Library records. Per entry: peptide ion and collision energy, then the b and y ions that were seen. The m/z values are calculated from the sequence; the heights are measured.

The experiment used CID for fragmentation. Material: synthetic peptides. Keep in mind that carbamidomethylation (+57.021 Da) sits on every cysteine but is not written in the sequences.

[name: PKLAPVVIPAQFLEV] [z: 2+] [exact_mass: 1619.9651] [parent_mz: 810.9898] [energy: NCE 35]
|ProductMz|rel. int.|assignment|
|:-:|:-:|:-:|
|226.155|1|b2|
|247.129|1|y2|
|339.239|4|b3|
|353.237|1|b7²⁺|
|360.213|1|y3|
|410.276|18|b4|
|458.305|1|b9²⁺|
|507.281|4|y4|
|507.329|4|b5|
|606.397|16|b6|
|631.387|18|b12²⁺|
|635.340|6|y5|
|687.929|37|b13²⁺|
|705.466|72|b7|
|706.377|23|y6|
|752.450|67|b14²⁺|
|803.430|65|y7|
|818.550|100|b8|
|915.603|2|b9|
|916.514|51|y8|
|986.640|6|b10|
|1015.582|5|y9|
|1114.651|17|y10|
|1114.698|17|b11|
|1211.703|16|y11|
|1261.767|16|b12|
|1282.741|3|y12|
|1374.851|9|b13|
|1395.825|2|y13|
|1503.893|1|b14|
|1523.920|1|y14|

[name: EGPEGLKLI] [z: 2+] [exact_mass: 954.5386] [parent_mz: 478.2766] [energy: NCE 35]
|ProductMz|rel. int.|assignment|
|:-:|:-:|:-:|
|132.102|1|y1|
|187.071|1|b2|
|245.186|37|y2|
|272.197|1|y5²⁺|
|284.124|12|b3|
|336.718|1|y6²⁺|
|356.187|2|b7²⁺|
|373.281|100|y3|
|385.245|72|y7²⁺|
|412.729|24|b8²⁺|
|413.167|19|b4|
|413.755|5|y8²⁺|
|486.365|9|y4|
|543.386|60|y5|
|583.272|16|b6|
|672.429|3|y6|
|711.367|20|b7|
|769.482|5|y7|
|824.451|33|b8|
|826.503|2|y8|

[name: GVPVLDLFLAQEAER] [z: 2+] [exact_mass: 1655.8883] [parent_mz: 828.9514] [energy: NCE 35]
|ProductMz|rel. int.|assignment|
|:-:|:-:|:-:|
|254.150|1|b3|
|304.162|4|y2|
|353.218|1|b4|
|375.199|5|y3|
|466.302|3|b5|
|482.248|1|y8²⁺|
|504.241|13|y4|
|581.329|2|b6|
|596.304|1|y10²⁺|
|632.300|24|y5|
|652.846|1|y11²⁺|
|694.413|10|b7|
|703.337|34|y6|
|750.906|100|y13²⁺|
|800.441|1|y14²⁺|
|816.421|16|y7|
|841.482|6|b8|
|954.566|24|b9|
|963.489|20|y8|
|1025.603|18|b10|
|1076.573|6|y9|
|1153.662|9|b11|
|1191.600|11|y10|
|1282.704|5|b12|
|1304.684|6|y11|
|1353.741|7|b13|
|1403.753|1|y12|
|1482.784|4|b14|
|1500.806|1|y13|

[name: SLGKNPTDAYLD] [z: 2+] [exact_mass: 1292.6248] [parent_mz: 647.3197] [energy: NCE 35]
|ProductMz|rel. int.|assignment|
|:-:|:-:|:-:|
|201.123|2|b2|
|247.129|15|y2|
|258.145|1|b3|
|299.171|1|b6²⁺|
|386.240|6|b4|
|407.209|1|b8²⁺|
|410.192|7|y3|
|442.727|2|b9²⁺|
|481.229|7|y4|
|500.283|17|b5|
|524.259|41|b10²⁺|
|547.262|7|y10²⁺|
|580.801|100|b11²⁺|
|596.256|5|y5|
|597.336|2|b6|
|697.304|1|y6|
|698.383|7|b7|
|794.357|14|y7|
|813.410|14|b8|
|884.447|24|b9|
|908.400|8|y8|
|1036.495|1|y9|
|1047.510|53|b10|
|1093.516|20|y10|
|1160.595|1|b11|
|1206.600|1|y11|

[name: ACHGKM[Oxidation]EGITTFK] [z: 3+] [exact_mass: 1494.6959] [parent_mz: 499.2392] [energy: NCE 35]
|ProductMz|rel. int.|assignment|
|:-:|:-:|:-:|
|147.113|1|y1|
|185.071|1|b3²⁺|
|198.118|1|y3²⁺|
|213.581|1|b4²⁺|
|232.075|9|b2|
|248.642|1|y4²⁺|
|277.629|1|b5²⁺|
|294.181|5|y2|
|305.184|1|y5²⁺|
|351.147|5|b6²⁺|
|369.134|6|b3|
|395.229|4|y3|
|398.216|1|y7²⁺|
|415.668|7|b7²⁺|
|426.155|2|b4|
|444.179|7|b8²⁺|
|471.734|8|y8²⁺|
|496.277|1|y4|
|551.244|3|b10²⁺|
|554.250|7|b5|
|564.292|30|y10²⁺|
|601.768|7|b11²⁺|
|609.361|5|y5|
|632.821|100|y11²⁺|
|666.382|17|y6|
|675.302|5|b12²⁺|
|701.286|1|b6|
|712.837|2|y12²⁺|
|795.425|6|y7|
|830.328|1|b7|
|887.350|1|b8|
|942.460|2|y8|
|1000.434|1|b9|
|1070.555|1|y9|
|1101.482|1|b10|
|1127.577|1|y10|
|1202.529|1|b11|

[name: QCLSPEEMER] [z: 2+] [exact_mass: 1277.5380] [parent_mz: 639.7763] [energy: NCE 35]
|ProductMz|rel. int.|assignment|
|:-:|:-:|:-:|
|289.096|4|b2|
|304.162|3|y2|
|347.147|1|y5²⁺|
|395.674|6|y6²⁺|
|402.181|6|b3|
|435.202|7|y3|
|439.190|9|y7²⁺|
|489.213|5|b4|
|495.732|3|y8²⁺|
|564.245|8|y4|
|575.747|23|y9²⁺|
|586.265|7|b5|
|693.287|4|y5|
|715.308|1|b6|
|790.340|100|y6|
|844.351|2|b7|
|877.372|33|y7|
|975.391|1|b8|
|990.456|13|y8|
|1104.434|2|b9|
|1150.487|2|y9|

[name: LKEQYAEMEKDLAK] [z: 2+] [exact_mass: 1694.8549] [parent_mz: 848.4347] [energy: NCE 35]
|ProductMz|rel. int.|assignment|
|:-:|:-:|:-:|
|242.186|3|b2|
|331.234|21|y3|
|371.229|19|b3|
|446.261|24|y4|
|482.244|7|y8²⁺|
|497.239|1|b8²⁺|
|499.287|6|b4|
|561.760|1|b9²⁺|
|574.356|29|y5|
|599.295|6|y10²⁺|
|662.351|17|b5|
|663.324|10|y11²⁺|
|683.321|13|b11²⁺|
|703.398|23|y6|
|727.845|100|y12²⁺|
|733.388|22|b6|
|739.863|22|b12²⁺|
|775.382|74|b13²⁺|
|791.893|53|y13²⁺|
|834.439|44|y7|
|862.430|18|b7|
|963.482|44|y8|
|993.471|20|b8|
|1034.519|94|y9|
|1122.514|36|b9|
|1197.582|71|y10|
|1250.609|21|b10|
|1325.641|34|y11|
|1365.635|41|b11|
|1454.683|46|y12|
|1478.720|30|b12|
|1549.757|22|b13|
|1582.778|1|y13|

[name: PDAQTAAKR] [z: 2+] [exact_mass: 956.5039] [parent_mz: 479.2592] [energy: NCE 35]
|ProductMz|rel. int.|assignment|
|:-:|:-:|:-:|
|175.119|3|y1|
|213.087|27|b2|
|223.148|1|y4²⁺|
|284.124|1|b3|
|303.214|2|y2|
|337.701|1|y6²⁺|
|373.219|11|y7²⁺|
|374.251|1|y3|
|392.203|1|b8²⁺|
|412.183|1|b4|
|513.230|8|b5|
|546.336|1|y5|
|584.267|1|b6|
|655.305|1|b7|
|674.394|1|y6|
|745.432|100|y7|
|783.400|2|b8|
|860.458|1|y8|

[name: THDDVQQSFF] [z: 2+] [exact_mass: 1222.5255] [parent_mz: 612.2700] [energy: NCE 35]
|ProductMz|rel. int.|assignment|
|:-:|:-:|:-:|
|239.114|1|b2|
|313.155|14|y2|
|354.141|1|b3|
|400.187|7|y3|
|412.680|2|b7²⁺|
|456.196|21|b8²⁺|
|469.168|2|b4|
|528.245|14|y4|
|529.731|100|b9²⁺|
|561.746|1|y9²⁺|
|568.236|16|b5|
|656.304|11|y5|
|696.295|18|b6|
|755.372|2|y6|
|824.353|20|b7|
|911.385|21|b8|
|985.426|1|y8|
|1058.454|26|b9|